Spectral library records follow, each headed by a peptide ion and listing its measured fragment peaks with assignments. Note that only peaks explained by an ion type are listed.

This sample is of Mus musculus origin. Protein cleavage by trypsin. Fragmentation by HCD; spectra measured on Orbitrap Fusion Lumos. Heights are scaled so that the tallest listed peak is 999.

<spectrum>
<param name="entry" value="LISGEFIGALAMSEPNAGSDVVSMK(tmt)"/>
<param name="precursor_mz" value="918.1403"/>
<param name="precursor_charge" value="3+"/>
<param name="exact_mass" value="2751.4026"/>
<productMz>120.081 199.180 201.123 212.103 227.175 230.170 242.150 274.103 283.140 334.139 376.276 421.172 507.316 542.221 594.348 647.340 693.417 792.486 888.482 907.511 994.544 1051.566 1122.600 1333.697 1334.699</productMz>
<h>204 137 81 276 82 586 106 120 130 75 855 86 273 159 999 87 739 205 99 168 129 253 151 118 129</h>
<annotation>"imm F" "a2" "IS internal" "PN internal" "b2" "whole tag" "IGA internal" "SGE internal" "PNA internal" "GEF internal" "y1" "SGEF internal" "y2" "PNAGSD internal" "y3" "b6" "y4" "y5" "b9" "y6" "y7" "y8" "y9" "y11" "y11+i"</annotation>
</spectrum>
Certainty: 0.99

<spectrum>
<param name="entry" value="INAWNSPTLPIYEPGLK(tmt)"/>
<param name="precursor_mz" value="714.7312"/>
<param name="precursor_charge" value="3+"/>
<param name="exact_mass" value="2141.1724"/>
<productMz>136.076 155.082 159.092 183.149 211.144 228.134 230.170 265.118 293.113 299.172 322.221 372.167 374.208 376.276 489.360 503.250 546.382 599.294 643.434 686.326 754.466 772.476 866.415 867.402 884.425 935.539 979.499 980.485 997.510 1145.675</productMz>
<h>181 61 46 149 125 78 111 26 54 70 146 30 77 322 141 57 413 23 999 35 87 80 48 24 32 94 28 46 42 44</h>
<annotation>"imm Y" "PG internal" "imm W" "LP-28 internal" "LP internal" "b2" "whole tag" "YE-28 internal" "YE internal" "b3" "y4^2" "NAW internal" "PIY internal" "y1" "y2" "PIYE internal" "y3" "b5" "y4" "b6" "y5-18" "y5" "b8-18" "b8-17" "b8" "y6" "b9-18" "b9-17" "b9" "y8"</annotation>
</spectrum>
Certainty: 0.99

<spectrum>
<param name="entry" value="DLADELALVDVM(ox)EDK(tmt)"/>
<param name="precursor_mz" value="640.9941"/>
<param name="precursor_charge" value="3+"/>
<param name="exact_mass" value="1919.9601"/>
<productMz>157.133 185.128 187.071 187.108 201.123 215.103 229.118 230.170 245.077 300.155 314.171 316.114 328.187 352.195 358.161 376.276 384.194 415.183 429.198 491.303 544.225 602.335 620.345 657.309 703.383 728.346 767.381 802.451 866.448 917.477 981.475 1016.545 1080.544 1129.629</productMz>
<h>96 132 98 82 999 75 337 209 209 137 76 132 71 94 186 603 77 60 202 458 80 125 629 70 458 89 216 179 57 406 133 189 59 74</h>
<annotation>"LA-28 internal" "LA internal" "AD internal" "VD-28 internal" "a2" "VD internal" "b2" "whole tag" "DE internal" "b3" "ELA internal" "ADE internal" "LVD internal" "y4-64^2" "DEL internal" "y1" "y4^2" "b4" "LADE internal" "y2" "b5" "y3-18" "y3" "b6" "y4-64" "b7" "y4" "y5-64" "y5" "y6-64" "y6" "y7-64" "y7" "y8-64"</annotation>
</spectrum>
Certainty: 0.99

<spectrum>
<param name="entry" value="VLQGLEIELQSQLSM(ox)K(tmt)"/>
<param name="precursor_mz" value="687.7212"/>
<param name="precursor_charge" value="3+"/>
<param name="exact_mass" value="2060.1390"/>
<productMz>185.165 213.160 230.170 282.145 299.172 300.156 372.177 376.276 398.240 428.214 459.313 523.312 546.345 610.343 640.367 659.429 723.427 753.449 787.488 851.486 874.520 882.493 938.517</productMz>
<h>279 96 273 81 143 128 68 583 72 116 265 231 999 621 119 479 241 75 93 86 245 116 105</h>
<annotation>"a2" "b2" "whole tag" "GLE-18 internal" "LQG internal" "GLE internal" "EIE internal" "y1" "b4" "QGLE internal" "y2-64" "y2" "y3-64" "y3" "b6" "y4-64" "y4" "b7" "y5-64" "y5" "y6-64" "b8" "y6"</annotation>
</spectrum>
Certainty: 0.99